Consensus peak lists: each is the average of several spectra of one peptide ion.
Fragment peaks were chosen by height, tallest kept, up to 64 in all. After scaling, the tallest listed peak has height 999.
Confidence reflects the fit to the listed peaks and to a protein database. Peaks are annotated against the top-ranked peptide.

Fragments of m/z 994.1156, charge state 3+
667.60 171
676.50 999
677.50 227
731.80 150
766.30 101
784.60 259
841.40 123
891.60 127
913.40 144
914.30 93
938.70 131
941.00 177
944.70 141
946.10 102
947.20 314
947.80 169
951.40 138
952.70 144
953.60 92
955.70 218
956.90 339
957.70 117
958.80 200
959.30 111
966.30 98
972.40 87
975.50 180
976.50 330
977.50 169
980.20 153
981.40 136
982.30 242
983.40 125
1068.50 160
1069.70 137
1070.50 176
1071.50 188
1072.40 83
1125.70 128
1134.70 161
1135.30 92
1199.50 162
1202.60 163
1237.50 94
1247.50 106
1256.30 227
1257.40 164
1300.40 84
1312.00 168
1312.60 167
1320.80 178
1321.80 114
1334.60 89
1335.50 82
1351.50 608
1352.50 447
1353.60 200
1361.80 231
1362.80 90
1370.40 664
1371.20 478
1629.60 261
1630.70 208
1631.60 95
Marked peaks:
766.30 y6
1068.50 y9
1351.50 y12
676.50 y12++
784.60 y14++
891.60 y16++
955.70 y17++
1134.70 y20++
1256.30 y22++
1320.80 y23++
1370.40 y24++
1071.50 b9
1199.50 b10
1300.40 b11
1629.60 b14
956.90 b17++
1237.50 y11-NH3 or b22++
1069.70 y9 isotope
1072.40 b9 isotope
1352.50 y12 isotope
1630.70 b14 isotope
Sequences that fit:
- IKVENEENDQTLSEPGESSKEENC[Carbamidomethyl]SK (0.99)
PTMs: carbamidomethylation on C24
Formula: C119H194N34O53S
Share of listed intensity explained: 46%
Backbone bonds with an ion: 11 of 25
Source protein: Swi5-dependent recombination DNA repair protein 1 homolog (Sfr1, Q6TXG9)
Protein positions: 83-108
Taxon: Rattus norvegicus
Residues whose order the peaks leave open: I1-K2, N5-E6, E7-D9, S13-E14, P15-E17, S18-K20, E21-K26

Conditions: The sample was prepared from Rattus norvegicus. Fragment ions were generated by CID. The fragment scans are low resolution (about ±0.5 m/z).